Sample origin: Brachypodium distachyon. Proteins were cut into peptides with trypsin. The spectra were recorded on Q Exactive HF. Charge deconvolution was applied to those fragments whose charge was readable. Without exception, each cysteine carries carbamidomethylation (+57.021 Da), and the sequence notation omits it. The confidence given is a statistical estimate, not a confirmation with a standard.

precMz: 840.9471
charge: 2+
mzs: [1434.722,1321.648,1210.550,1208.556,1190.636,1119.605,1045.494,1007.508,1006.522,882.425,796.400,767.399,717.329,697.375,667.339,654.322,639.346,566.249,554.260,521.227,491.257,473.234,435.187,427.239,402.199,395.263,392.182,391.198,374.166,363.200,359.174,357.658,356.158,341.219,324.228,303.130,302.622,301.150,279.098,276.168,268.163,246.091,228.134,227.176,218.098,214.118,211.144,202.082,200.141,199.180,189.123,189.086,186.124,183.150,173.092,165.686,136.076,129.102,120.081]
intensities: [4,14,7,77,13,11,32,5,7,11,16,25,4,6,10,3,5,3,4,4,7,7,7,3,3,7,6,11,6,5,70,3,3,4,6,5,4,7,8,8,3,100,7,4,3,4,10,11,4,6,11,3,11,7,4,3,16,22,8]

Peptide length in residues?
A total of 15 residues.

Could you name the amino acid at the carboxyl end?
Alanine (A).

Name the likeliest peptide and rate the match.
FKDYIEPLLATSNVA (very high)

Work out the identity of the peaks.
189.123 y2
767.399 y14++
276.168 b2
391.198 b3
554.260 b4
667.339 b5
796.400 b6
1006.522 b8
1119.605 b9
1190.636 b10
473.234 y5-H2O
374.166 b3-NH3
363.200 a3
639.346 a5
301.150 internal SNV
303.130 internal TSN
324.228 internal PLL
392.182 internal DYI
395.263 internal PLLA
402.199 internal TSNV
521.227 internal DYIE
120.081 imm F
136.076 imm Y

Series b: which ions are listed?
b2, b3, b4, b5, b6, b8, b9 and b10.

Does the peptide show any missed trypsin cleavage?
The chain stayed uncut after K2, which makes 1.